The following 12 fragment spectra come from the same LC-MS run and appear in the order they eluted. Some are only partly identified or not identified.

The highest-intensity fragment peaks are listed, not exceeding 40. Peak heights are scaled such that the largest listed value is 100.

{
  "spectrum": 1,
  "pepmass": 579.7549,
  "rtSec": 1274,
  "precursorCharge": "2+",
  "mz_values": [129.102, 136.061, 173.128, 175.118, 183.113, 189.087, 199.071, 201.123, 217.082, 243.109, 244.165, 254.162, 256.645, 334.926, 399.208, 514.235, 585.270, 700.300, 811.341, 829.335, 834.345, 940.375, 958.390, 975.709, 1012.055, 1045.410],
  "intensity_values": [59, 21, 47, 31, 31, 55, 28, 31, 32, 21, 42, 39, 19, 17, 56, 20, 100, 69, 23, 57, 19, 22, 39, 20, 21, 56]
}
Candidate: LSEEDADRHS [very strong, 99%]
Mods: none; Chemical formula: C45H71N15O21; Precursor error: +0.3 ppm; Share of listed intensity explained: 71%; Observed mass: 1157.495 Da; Residues whose order the peaks leave open: H9-S10
Assigned peaks: {"a2+": 173.128, "b2-H2O+": 183.113, "SE-CO internal": 189.087, "SE-H2O internal": 199.071, "b2+": 201.123, "SE internal": 217.082, "y2+": 243.109, "y3+": 399.208, "y4+": 514.235, "y5+": 585.270, "y6+": 700.300, "y7-H2O+": 811.341, "y7+": 829.335, "y8-H2O+": 940.375, "y8+": 958.390, "y9+": 1045.410}

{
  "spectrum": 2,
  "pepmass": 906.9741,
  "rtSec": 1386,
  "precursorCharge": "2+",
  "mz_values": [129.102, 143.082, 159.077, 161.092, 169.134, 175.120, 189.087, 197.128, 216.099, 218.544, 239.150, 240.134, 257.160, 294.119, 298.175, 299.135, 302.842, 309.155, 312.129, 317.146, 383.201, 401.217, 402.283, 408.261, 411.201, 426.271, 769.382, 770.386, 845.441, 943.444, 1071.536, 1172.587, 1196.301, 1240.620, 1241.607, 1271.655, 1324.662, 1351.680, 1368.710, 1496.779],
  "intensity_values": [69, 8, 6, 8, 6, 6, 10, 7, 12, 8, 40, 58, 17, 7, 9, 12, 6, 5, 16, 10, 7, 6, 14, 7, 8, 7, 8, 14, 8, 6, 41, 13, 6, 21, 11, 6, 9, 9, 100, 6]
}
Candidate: TSQKPVTPEQGEEVRK [very strong, 99%]
Mods: none; Chemical formula: C76H129N23O28; Precursor error: -2.3 ppm; Share of listed intensity explained: 51%; Observed mass: 1811.934 Da; Residues whose order the peaks leave open: T1-S2, P8-E9, Q10-E13, V14-K16
Assigned peaks: {"y1-H2O+": 129.102, "a2+": 161.092, "b2+": 189.087, "PVT internal": 298.175, "b3-H2O+": 299.135, "b3+": 317.146, "y3+": 402.283, "KPVT internal": 426.271, "y7+": 845.441, "y9+": 1071.536, "y10+": 1172.587, "y11+": 1271.655, "y12-NH3+": 1351.680, "y12+": 1368.710, "y13+": 1496.779}

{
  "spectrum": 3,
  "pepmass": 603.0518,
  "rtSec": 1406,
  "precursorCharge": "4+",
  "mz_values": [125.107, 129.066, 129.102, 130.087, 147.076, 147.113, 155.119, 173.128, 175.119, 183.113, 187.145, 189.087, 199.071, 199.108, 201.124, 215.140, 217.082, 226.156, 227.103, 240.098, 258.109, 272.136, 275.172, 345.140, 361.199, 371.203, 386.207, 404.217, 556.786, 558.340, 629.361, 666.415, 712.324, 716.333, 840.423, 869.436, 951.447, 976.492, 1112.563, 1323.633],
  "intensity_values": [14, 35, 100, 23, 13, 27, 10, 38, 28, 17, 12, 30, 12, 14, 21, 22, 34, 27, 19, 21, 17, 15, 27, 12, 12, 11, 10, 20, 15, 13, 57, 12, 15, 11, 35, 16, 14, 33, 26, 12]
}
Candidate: LSEQPEERAEKPEQEPKEGAK [strong, 90%]
Mods: none; Chemical formula: C101H165N29O39; Precursor error: -1.6 ppm; Share of listed intensity explained: 57%; Observed mass: 2408.178 Da; Residues whose order the peaks leave open: L1-S2, E3-Q4, P5-K11, P12-E15, P16-K17, G19-A20
Assigned peaks: {"y1-H2O+": 129.102, "y1-NH3+": 130.087, "y1+": 147.113, "a2+": 173.128, "b2-H2O+": 183.113, "b2+": 201.124, "EGA-H2O internal": 240.098, "EGA internal": 258.109, "y3+": 275.172, "SEQ internal": 345.140, "y4-H2O+": 386.207, "y4+": 404.217, "y10++": 556.786, "y6+": 629.361, "PEERAE internal": 712.324, "y8-NH3+": 869.436, "b8-H2O+": 951.447, "y17++": 976.492, "y10+": 1112.563}

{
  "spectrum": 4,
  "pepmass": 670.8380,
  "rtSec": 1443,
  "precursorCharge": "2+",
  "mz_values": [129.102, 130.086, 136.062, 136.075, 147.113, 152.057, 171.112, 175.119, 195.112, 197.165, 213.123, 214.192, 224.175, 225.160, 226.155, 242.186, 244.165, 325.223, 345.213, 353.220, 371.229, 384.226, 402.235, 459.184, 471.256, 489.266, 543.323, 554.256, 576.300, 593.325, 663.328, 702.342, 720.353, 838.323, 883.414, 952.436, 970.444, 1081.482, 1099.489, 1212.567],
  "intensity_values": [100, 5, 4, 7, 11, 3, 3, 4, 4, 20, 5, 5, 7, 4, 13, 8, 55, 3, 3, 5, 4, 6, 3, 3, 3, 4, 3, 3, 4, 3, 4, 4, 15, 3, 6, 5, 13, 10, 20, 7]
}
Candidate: KIESYGSSSGTPK [very strong, 99%]
Mods: none; Chemical formula: C57H93N15O22; Precursor error: -0.4 ppm; Share of listed intensity explained: 85%; Observed mass: 1339.661 Da; Residues whose order the peaks leave open: none
Assigned peaks: {"y1-H2O+": 129.102, "y1-NH3+": 130.086, "imm(Y)": 136.075, "y1+": 147.113, "a2+": 214.192, "b2-H2O+": 224.175, "b2-NH3+": 225.160, "y2-H2O+": 226.155, "b2+": 242.186, "y2+": 244.165, "y3+": 345.213, "b3-H2O+": 353.220, "b3+": 371.229, "y4-H2O+": 384.226, "y4+": 402.235, "y5-H2O+": 471.256, "y5+": 489.266, "y6+": 576.300, "y7+": 663.328, "y8-H2O+": 702.342, "y8+": 720.353, "y9+": 883.414, "y10-H2O+": 952.436, "y10+": 970.444, "y11-H2O+": 1081.482, "y11+": 1099.489, "y12+": 1212.567}

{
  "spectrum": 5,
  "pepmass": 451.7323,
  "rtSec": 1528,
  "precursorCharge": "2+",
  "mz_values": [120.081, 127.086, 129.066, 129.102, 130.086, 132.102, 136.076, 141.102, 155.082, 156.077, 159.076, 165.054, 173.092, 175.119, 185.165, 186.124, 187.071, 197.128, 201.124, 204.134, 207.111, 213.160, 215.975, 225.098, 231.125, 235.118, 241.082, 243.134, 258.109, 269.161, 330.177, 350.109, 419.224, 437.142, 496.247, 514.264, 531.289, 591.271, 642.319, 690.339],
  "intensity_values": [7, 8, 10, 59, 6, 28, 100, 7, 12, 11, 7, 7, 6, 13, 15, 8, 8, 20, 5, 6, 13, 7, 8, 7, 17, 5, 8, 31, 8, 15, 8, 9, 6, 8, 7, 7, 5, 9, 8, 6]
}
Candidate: SGKGPSQEL [very strong, 99%]
Mods: none; Chemical formula: C37H63N11O15; Precursor error: -0.5 ppm; Share of listed intensity explained: 17%; Protein: Histone H2A (hta1, Q4WWC6); Protein positions: 125-133; Observed mass: 901.450 Da; Residues whose order the peaks leave open: S1-G4, P5-S6
Assigned peaks: {"y1+": 132.102, "y2-H2O+": 243.134, "b4+": 330.177, "b6-H2O+": 496.247, "b6+": 514.264, "b7+": 642.319}

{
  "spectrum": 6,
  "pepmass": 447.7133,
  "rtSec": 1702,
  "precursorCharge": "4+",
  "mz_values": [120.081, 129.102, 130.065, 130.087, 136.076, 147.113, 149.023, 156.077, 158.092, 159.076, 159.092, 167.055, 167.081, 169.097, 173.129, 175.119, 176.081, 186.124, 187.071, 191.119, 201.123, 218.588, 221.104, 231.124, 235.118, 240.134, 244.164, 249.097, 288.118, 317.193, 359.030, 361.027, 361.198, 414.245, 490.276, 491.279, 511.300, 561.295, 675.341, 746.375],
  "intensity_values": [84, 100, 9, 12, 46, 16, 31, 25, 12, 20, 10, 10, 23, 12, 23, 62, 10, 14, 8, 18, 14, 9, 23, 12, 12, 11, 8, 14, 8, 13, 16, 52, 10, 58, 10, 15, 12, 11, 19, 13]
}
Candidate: TGEYEEKHMTAPPAAR [strong, 90%]
Mods: none; Chemical formula: C76H118N22O26S; Precursor error: -3.8 ppm; Share of listed intensity explained: 27%; Observed mass: 1786.824 Da; Residues whose order the peaks leave open: T1-G2, Y4-A11
Assigned peaks: {"imm(Y)": 136.076, "y1-NH3+": 158.092, "b2+": 159.076, "y1+": 175.119, "PAA internal": 240.134, "b3+": 288.118, "y3+": 317.193, "y4+": 414.245, "y5+": 511.300}

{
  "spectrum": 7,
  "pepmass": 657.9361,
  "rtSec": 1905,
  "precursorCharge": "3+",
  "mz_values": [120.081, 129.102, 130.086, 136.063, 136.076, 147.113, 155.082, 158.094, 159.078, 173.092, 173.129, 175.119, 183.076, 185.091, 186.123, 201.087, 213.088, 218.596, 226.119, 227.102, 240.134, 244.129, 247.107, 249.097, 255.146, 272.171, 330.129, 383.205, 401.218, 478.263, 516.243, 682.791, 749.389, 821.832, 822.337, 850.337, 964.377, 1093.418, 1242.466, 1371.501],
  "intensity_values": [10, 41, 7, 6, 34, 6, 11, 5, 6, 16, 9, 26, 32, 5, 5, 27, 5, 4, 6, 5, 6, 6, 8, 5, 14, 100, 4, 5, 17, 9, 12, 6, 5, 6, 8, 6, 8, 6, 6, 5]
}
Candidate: [+42.0106]-SAEYDNENGRYDDEPR [strong, 90%]
Mods: acetylation on the N-terminus; Chemical formula: C80H114N24O35; Precursor error: -0.7 ppm; Share of listed intensity explained: 62%; Observed mass: 1970.786 Da; Residues whose order the peaks leave open: S1-A2, Y4-D5, N6-D12
Assigned peaks: {"imm(Y)": 136.076, "y1-NH3+": 158.094, "a2+": 173.092, "y1+": 175.119, "b2-H2O+": 183.076, "b2+": 201.087, "EP internal": 227.102, "y2-NH3+": 255.146, "y2+": 272.171, "b3+": 330.129, "y3-H2O+": 383.205, "y3+": 401.218, "y4+": 516.243, "y11++": 682.791, "y13++": 821.832, "y13++ M+1": 822.337}

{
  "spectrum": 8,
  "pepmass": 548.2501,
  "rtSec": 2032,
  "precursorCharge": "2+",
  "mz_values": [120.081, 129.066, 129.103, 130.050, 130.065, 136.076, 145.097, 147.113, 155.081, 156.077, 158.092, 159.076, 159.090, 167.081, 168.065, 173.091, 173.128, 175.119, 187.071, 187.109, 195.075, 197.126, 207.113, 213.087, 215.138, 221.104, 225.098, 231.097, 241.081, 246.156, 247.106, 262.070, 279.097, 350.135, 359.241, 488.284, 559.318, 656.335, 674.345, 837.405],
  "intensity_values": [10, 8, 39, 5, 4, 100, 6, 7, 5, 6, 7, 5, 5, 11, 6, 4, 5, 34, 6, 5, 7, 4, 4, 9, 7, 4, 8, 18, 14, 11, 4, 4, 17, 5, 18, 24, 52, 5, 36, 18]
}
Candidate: EEYDAELAR [very strong, 99%]
Mods: none; Chemical formula: C46H70N12O19; Precursor error: -2.2 ppm; Share of listed intensity explained: 67%; Observed mass: 1094.486 Da; Residues whose order the peaks leave open: none
Assigned peaks: {"imm(Y)": 136.076, "y1-NH3+": 158.092, "DA-CO internal": 159.076, "y1+": 175.119, "DA internal": 187.071, "a2+": 231.097, "b2-H2O+": 241.081, "y2+": 246.156, "YD internal": 279.097, "YDA internal": 350.135, "y3+": 359.241, "y4+": 488.284, "y5+": 559.318, "y6-H2O+": 656.335, "y6+": 674.345, "y7+": 837.405}

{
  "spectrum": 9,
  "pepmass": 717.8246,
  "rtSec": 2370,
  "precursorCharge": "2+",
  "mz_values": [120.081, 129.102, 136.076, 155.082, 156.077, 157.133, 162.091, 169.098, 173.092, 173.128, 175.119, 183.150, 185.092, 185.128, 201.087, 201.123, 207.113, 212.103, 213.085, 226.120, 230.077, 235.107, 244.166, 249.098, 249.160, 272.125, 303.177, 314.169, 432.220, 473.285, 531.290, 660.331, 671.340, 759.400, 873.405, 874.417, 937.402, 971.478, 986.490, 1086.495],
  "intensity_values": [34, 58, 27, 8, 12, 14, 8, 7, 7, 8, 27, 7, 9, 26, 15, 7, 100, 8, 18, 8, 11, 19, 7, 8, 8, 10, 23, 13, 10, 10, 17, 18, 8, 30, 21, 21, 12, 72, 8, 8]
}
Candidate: SFNDPDVEVEQR [strong, 90%]
Mods: none; Chemical formula: C60H91N17O24; Precursor error: -5.3 ppm; Share of listed intensity explained: 56%; Protein: Heat shock protein hsp88 (ALT_8010, A0AAN5YSI4); Protein positions: 74-85; Observed mass: 1433.635 Da; Residues whose order the peaks leave open: S1-F2
Assigned peaks: {"imm(F)": 120.081, "y1+": 175.119, "DP-CO internal": 185.092, "a2+": 207.113, "DP internal": 213.085, "ND internal": 230.077, "b2+": 235.107, "y2+": 303.177, "y3+": 432.220, "y4+": 531.290, "y5+": 660.331, "y6+": 759.400, "y7+": 874.417, "y8+": 971.478, "y9+": 1086.495}

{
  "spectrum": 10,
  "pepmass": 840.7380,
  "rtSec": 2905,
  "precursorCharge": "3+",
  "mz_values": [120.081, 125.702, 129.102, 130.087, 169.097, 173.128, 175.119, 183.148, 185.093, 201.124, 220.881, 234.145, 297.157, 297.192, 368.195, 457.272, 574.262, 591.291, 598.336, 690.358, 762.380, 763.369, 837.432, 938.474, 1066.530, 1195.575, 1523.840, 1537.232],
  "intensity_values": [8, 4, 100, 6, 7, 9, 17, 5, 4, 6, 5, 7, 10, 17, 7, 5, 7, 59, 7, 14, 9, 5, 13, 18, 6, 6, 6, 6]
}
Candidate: [+42.0106]-MKPAKPAQANMDEQTFVPSTMR [strong, 85%]
Mods: acetylation on the N-terminus; Chemical formula: C107H174N30O34S3; Precursor error: -1.9 ppm; Share of listed intensity explained: 54%; Observed mass: 2519.192 Da; Residues whose order the peaks leave open: M1-K5, P6-D12, P18-M21
Assigned peaks: {"imm(F)": 120.081, "PA internal": 169.097, "y1+": 175.119, "PS internal": 185.093, "PAQ internal": 297.157, "KPA internal": 297.192, "PAQA internal": 368.195, "y5-NH3+": 574.262, "y5+": 591.291, "b5+": 598.336, "y6+": 690.358, "y7+": 837.432, "y8+": 938.474, "y9+": 1066.530, "y10+": 1195.575}

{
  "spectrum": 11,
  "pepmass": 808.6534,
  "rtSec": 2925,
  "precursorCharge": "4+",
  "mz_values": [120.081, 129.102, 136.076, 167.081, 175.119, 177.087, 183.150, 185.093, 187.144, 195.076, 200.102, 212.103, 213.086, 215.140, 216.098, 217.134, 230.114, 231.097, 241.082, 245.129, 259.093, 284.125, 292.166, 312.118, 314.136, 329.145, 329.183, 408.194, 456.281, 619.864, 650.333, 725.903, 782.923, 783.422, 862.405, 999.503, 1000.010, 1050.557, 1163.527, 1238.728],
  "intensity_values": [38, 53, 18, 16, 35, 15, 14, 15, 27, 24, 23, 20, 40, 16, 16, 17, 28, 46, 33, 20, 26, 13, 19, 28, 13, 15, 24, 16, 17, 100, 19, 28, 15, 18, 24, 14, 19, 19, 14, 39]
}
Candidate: EEAQTETQSQPFYKNPDPALVTSPRLER [weak, 60%]
Observed mass: 3230.584 Da
Assigned peaks: {"imm(F)": 120.081, "imm(Y)": 136.076, "SP-H2O internal": 167.081, "y1+": 175.119, "SP internal": 185.093, "AQ internal": 200.102, "NP internal": 212.103, "PD internal": 213.086, "QS internal": 216.098, "PF-CO internal": 217.134, "QT internal": 230.114, "a2+": 231.097, "b2-H2O+": 241.082, "PF internal": 245.129, "b2+": 259.093, "DPA internal": 284.125, "YK internal": 292.166, "b3-H2O+": 312.118, "EAQ internal": 329.145, "PFY internal": 408.194, "y11++": 619.864, "PFYKN internal": 650.333, "y13++": 725.903, "y14++": 782.923, "y14++ M+1": 783.422, "y18++": 1050.557, "y11+": 1238.728}

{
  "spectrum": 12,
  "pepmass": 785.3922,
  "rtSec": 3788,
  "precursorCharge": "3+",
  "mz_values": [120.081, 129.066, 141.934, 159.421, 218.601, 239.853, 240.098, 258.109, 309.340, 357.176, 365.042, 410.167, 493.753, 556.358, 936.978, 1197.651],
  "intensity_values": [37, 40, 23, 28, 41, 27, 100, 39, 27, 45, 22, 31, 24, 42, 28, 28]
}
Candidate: [+42.0106]-SQVFFDVEYSPVGTAEPKVGR [weak, 60%]
Observed mass: 2353.155 Da
Assigned peaks: {"imm(F)": 120.081, "b2-H2O+": 240.098, "b2+": 258.109, "b3+": 357.176, "y5+": 556.358, "y12+": 1197.651}

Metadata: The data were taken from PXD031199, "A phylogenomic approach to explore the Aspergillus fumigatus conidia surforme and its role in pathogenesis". Sample details: material: conidial surface peptides (trypsin shaving); medium: potato dextrose agar. Peptides were generated by digestion with trypsin. What were the spectra measured on? Q Exactive HF.